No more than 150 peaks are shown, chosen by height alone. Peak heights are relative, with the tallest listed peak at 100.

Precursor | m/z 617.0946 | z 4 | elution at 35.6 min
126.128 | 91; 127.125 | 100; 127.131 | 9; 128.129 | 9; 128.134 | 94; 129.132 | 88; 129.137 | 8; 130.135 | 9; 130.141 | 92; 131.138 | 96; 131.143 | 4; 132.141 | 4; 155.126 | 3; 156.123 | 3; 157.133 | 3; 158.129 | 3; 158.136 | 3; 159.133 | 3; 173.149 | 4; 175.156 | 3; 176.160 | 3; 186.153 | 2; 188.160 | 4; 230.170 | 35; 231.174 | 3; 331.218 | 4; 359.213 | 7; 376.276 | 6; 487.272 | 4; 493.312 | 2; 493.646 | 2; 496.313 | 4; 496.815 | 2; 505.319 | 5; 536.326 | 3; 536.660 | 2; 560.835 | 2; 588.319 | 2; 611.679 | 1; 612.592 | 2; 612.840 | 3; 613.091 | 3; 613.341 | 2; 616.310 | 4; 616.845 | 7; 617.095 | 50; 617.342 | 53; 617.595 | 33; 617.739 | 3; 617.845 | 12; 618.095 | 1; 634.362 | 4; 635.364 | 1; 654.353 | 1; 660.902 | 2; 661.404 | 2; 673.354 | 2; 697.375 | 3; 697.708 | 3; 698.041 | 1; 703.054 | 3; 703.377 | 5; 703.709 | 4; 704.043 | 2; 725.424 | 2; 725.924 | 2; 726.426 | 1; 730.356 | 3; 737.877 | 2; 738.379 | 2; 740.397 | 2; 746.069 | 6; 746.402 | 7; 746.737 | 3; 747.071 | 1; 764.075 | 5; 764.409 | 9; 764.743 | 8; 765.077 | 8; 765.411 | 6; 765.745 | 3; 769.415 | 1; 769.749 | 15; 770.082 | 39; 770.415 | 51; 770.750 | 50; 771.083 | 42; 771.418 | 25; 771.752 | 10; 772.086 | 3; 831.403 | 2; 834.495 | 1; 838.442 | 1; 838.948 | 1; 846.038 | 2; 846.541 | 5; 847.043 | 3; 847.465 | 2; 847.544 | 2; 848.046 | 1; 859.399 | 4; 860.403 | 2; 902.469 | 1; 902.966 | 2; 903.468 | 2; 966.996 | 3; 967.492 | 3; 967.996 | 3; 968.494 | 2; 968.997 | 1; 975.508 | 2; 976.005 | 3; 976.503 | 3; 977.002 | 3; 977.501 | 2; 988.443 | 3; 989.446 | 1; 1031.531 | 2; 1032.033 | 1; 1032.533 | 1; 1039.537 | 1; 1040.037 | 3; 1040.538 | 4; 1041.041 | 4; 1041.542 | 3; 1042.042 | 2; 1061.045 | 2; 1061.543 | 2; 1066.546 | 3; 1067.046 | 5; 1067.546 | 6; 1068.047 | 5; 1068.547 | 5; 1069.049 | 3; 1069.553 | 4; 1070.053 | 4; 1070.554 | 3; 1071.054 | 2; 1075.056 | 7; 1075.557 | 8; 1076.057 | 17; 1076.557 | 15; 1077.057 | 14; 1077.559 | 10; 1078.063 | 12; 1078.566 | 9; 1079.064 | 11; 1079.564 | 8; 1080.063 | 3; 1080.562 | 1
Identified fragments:
tag reporter 126.128
tag reporter 127.125
tag reporter 127.131
tag reporter 128.129
tag reporter 128.134
tag reporter 129.132
tag reporter 129.137
tag reporter 130.135
tag reporter 130.141
tag reporter 131.138
tag reporter 131.143
tag reporter M+1 132.141
intact tag 230.170
intact tag M+1 231.174
a1 331.218
b1 359.213
y1 376.276
b2 487.272
y6+++ 493.312
y6+++ M+1 493.646
y4++ 496.313
y4++ M+1 496.815
y2 505.319
y7+++ 536.326
y7+++ M+1 536.660
y5++ 560.835
a3 588.319
parent-H2O++++ 612.592
parent-NH3++++ 612.840
parent-NH3++++ M+1 613.091
parent-NH3++++ M+2 613.341
parent++++ 617.095
parent++++ M+1 617.342
parent++++ M+2 617.595
parent++++ M+3 617.845
y3 634.362
y3 M+1 635.364
b10+++ 654.353
b7++ 673.354
y11+++ 703.054
b4 730.356
b8++ 737.877
b8++ M+1 738.379
a5 831.403
b5 859.399
b5 M+1 860.403
b6 988.443
b6 M+1 989.446
Best candidate: [+229.1629]-EQENEEK[+229.1629]EK[+229.1629]EEK[+229.1629] - 99%
Modified residues: a TMT 6/10/11-plex tag on the N-terminus, a TMT 6/10/11-plex tag on K7, a TMT 6/10/11-plex tag on K9 and a TMT 6/10/11-plex tag on K12
Chemical formula: C94[13C]16H181N21[15N]4O37
Calculated mass: 2464.3468 Da
Matched intensity: 59%
Cleavages seen: 10 of 11
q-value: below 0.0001
Source protein: Protein phosphatase 1 regulatory subunit 12A (PPP1R12A, O14974)
Residues: 721-732
Species: Homo sapiens

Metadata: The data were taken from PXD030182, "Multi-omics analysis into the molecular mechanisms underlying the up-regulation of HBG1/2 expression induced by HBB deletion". organism=Homo sapiens. The sample: strain: HUDEP2; material: cells; mixed conditions: wild type and HBB knockout. Digestion protease: trypsin. Acquisition: HCD on LTQ Orbitrap.